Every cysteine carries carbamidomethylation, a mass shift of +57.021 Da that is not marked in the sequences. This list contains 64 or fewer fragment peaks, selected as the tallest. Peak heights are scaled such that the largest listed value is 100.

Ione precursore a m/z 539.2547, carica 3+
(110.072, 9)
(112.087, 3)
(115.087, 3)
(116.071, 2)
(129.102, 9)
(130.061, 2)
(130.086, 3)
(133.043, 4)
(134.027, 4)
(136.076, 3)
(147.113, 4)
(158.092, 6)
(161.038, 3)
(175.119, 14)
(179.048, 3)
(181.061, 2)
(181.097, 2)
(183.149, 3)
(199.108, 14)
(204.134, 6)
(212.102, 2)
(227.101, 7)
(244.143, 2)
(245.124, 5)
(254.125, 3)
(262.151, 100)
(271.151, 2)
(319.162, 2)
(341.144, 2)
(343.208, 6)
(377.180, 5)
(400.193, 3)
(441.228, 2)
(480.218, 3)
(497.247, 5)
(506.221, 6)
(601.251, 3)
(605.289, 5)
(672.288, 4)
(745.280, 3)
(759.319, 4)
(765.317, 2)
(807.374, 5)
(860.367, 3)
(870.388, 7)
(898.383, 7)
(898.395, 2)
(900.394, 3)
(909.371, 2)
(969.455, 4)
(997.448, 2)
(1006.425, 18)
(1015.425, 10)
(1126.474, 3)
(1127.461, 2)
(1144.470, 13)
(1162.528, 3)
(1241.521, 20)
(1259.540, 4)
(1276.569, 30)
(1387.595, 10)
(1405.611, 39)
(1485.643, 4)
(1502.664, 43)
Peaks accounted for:
112.087 imm. R-NH3
133.043 imm. C(cam)
158.092 y1-NH3
175.119 y1
183.149 a2
199.108 internal-PE-CO
227.101 internal-PE
244.143 y2-H2O
245.124 y2-NH3
262.151 y2
271.151 internal-NR
341.144 internal-PEN
377.180 y3
400.193 internal-ENR
497.247 internal-PENR
506.221 y4
605.289 y5
765.317 y6
909.371 y8
1006.425 y9
1162.528 y10
1259.540 y11-NH3
1276.569 y11
1387.595 y12-H2O
1405.611 y12
1485.643 y13-NH3
1502.664 y13
Possible sequences:
- IPENRPGSCVEDSR - 0.50
- LPENRPGSCVEDSR - 0.50
These differ only by I and L, which have the same mass.
Neutral mass: 1614.742 Da

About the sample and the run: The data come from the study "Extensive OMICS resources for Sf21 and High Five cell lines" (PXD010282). Organisms in this study: Spodoptera frugiperda and Trichoplusia ni. The sample: strain: Sf21; material: cells; extract: tryptic peptides, high pH reversed-phase prefractionated; method: MaxQuant Andromeda peak list, HCD FTMS. The protein sample was treated with trypsin for digestion. The software merged each recognised isotope cluster into one peak at charge 1.